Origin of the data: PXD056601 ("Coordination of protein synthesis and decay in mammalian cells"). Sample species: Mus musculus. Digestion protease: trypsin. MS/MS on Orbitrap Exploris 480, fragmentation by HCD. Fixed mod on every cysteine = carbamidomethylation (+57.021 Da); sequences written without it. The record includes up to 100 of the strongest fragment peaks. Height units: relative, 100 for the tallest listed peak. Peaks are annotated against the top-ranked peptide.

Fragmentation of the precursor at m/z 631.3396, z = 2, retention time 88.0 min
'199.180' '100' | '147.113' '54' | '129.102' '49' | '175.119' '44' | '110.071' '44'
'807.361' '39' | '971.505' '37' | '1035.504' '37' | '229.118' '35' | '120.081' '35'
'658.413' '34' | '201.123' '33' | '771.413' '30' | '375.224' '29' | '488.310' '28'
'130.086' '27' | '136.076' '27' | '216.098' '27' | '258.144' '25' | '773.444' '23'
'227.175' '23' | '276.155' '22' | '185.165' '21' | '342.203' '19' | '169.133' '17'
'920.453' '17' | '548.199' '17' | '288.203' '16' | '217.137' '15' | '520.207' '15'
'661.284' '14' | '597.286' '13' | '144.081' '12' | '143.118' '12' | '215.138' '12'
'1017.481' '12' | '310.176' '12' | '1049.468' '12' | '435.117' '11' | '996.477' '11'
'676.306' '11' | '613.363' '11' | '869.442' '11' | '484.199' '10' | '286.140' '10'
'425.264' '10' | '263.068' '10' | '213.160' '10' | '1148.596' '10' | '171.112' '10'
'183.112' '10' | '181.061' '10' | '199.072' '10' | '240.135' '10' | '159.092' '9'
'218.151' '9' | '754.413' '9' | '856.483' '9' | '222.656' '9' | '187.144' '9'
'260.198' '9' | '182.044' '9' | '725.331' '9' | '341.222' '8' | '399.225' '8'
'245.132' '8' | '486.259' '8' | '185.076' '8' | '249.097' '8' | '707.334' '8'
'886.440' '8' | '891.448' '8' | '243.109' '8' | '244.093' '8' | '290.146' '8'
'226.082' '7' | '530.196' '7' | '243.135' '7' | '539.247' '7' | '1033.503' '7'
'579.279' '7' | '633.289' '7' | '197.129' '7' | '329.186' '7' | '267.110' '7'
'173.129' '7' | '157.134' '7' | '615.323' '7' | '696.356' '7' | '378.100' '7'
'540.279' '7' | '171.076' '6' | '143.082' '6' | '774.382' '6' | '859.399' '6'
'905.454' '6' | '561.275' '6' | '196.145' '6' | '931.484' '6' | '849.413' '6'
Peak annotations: [(129.102, "y1-H2O"), (130.086, "y1-NH3"), (147.113, "y1"), (199.180, "a2"), (227.175, "b2"), (258.144, "y2-H2O"), (276.155, "y2"), (286.140, "DGI internal"), (342.203, "b3"), (375.224, "y3"), (399.225, "DGII internal"), (435.117, "DM[Oxidation]DG internal"), (488.310, "y4"), (597.286, "b6-CH4SO"), (633.289, "a6"), (658.413, "y6"), (661.284, "b6"), (773.444, "y7"), (856.483, "y8-CH4SO"), (869.442, "b8-H2O"), (971.505, "y9-CH4SO"), (1017.481, "y9-H2O"), (1035.504, "y9"), (1148.596, "y10")]
Suggested sequence: LLDM[Oxidation]DGIIVEK [confident]
Modified residues: oxidation on M4 | Molecular formula: C55H96N12O19S | Theoretical neutral mass: 1260.6635 Da | Precursor mass error: +0.9 ppm | Matched intensity: 40% | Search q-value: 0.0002 | From protein: Eukaryotic translation initiation factor 3 subunit A (Eif3a, P23116) | Neutral mass: 1260.665 Da